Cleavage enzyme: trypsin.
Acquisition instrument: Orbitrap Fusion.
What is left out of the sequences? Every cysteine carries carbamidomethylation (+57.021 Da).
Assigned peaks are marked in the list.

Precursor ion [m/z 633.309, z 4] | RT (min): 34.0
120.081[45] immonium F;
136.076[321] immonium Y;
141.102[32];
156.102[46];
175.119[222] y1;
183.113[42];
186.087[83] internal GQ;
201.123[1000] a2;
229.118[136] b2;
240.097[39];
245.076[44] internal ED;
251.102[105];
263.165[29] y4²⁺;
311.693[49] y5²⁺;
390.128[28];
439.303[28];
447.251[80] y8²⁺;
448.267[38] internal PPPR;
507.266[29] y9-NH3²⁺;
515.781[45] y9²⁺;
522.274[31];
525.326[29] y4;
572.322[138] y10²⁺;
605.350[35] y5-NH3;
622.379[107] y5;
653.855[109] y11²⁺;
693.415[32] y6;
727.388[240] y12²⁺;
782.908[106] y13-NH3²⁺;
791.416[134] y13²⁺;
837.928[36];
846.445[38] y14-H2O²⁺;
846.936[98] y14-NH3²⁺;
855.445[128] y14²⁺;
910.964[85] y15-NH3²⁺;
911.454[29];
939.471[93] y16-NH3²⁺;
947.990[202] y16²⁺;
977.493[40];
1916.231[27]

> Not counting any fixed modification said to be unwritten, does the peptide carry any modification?
No modification to report.

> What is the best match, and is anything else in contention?
  DIEDYGQQQFYLHEAAPPPRR (confidence 99%)

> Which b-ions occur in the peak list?
b2.